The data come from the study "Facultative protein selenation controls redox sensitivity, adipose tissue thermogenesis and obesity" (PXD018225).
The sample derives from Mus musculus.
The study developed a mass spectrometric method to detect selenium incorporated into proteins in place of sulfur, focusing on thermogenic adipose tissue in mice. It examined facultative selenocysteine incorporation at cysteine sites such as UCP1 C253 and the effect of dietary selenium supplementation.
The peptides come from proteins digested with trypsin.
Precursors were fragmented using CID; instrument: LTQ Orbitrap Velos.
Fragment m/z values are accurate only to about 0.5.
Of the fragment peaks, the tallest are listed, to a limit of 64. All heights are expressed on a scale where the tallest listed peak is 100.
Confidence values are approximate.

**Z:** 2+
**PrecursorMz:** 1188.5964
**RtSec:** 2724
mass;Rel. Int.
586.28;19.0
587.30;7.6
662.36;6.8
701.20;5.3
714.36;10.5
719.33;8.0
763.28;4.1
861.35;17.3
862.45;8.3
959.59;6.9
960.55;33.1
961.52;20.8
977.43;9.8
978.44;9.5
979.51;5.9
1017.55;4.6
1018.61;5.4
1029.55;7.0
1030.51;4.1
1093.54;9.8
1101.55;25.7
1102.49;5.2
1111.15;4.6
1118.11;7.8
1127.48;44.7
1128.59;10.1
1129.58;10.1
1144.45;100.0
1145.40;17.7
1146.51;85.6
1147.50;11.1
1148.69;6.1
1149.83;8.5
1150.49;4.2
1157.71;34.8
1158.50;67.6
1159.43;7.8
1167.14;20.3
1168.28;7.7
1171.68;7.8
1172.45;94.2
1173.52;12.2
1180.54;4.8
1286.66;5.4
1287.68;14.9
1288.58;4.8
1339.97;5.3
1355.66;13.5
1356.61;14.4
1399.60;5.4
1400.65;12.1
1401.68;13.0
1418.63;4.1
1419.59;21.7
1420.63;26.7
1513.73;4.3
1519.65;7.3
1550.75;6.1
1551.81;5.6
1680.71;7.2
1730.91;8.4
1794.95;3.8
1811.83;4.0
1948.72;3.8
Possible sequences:
1) (tmt)-AEHMETNMLILTTPSSDTR [0.90]
Modifications: a TMT 6/10/11-plex tag on the N-terminus | Calculated monoisotopic mass: 2375.1664 Da | Explained intensity: 13% | Bonds covered: 6 of 18 | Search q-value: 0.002 | Observed mass: 2375.178 Da | Order taken from the database: A1-L9, L11-T12, S15-T18
Peak identities:
y9-NH3	960.55
b18++	1101.55
y9-NH3 M+1	961.52
y9	977.43
y18-H2O++	1029.55
y9-H2O	959.59
y6	662.36
b10	1399.60
b9	1286.66
y7	763.28
b14	1811.83
b14-NH3	1794.95